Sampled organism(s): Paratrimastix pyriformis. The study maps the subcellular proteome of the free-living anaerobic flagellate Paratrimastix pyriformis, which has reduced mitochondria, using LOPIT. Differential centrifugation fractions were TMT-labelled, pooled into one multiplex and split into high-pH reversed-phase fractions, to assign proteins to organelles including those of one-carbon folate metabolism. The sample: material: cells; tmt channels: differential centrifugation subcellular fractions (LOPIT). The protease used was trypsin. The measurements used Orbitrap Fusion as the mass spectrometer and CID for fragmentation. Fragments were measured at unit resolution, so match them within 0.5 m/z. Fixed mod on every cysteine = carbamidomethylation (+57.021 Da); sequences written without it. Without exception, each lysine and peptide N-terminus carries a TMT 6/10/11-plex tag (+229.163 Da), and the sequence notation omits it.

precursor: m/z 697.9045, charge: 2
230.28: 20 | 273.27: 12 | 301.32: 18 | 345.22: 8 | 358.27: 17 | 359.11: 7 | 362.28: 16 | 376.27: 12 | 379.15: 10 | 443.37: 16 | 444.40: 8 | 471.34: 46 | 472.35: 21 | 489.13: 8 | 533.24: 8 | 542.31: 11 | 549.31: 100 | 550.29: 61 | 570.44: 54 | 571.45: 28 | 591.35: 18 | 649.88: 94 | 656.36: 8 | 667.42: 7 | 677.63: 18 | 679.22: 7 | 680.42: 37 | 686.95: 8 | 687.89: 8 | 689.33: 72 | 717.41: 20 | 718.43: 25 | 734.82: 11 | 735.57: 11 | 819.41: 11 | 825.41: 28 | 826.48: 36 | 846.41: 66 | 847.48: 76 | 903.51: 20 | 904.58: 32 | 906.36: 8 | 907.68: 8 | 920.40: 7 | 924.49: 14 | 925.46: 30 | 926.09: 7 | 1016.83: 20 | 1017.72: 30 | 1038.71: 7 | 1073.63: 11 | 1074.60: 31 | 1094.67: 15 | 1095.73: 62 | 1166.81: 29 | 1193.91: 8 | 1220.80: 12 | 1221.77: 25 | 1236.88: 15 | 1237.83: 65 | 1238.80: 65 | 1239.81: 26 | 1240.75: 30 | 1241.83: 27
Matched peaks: 379.15 is y3 +GFR | 549.31 is y5 +GL | 825.41 is y7 +FE | 924.49 is y8 +V | 1094.67 is y10 +GL | 301.32 is b1 +A | 358.27 is b2 +G | 471.34 is b3 +L | 570.44 is b4 +V | 717.41 is b5 +F | 846.41 is b6 +E | 903.51 is b7 +G | 1073.63 is b9 +LG | 1220.80 is b10 +F | 273.27 is a1 | 443.37 is a3 | 542.31 is a4 | 689.33 is prec-H2O^2 | 571.45 is b4 iso1
Best hit: AGLVFEGLGFR
Posterior probability: 99%
PTMs: only the fixed ones; Molecular formula: C63[13C]4H104N15[15N]O16; Monoisotopic mass: 1393.7921 Da; Precursor error: +1.7 ppm; Intensity explained: 35%; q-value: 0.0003; Source protein: DNA double-strand break repair Rad50 ATPase (PAPYR_5885, A0ABQ8UKV2); Residues: 9153-9163; Neutral mass: 1393.794 Da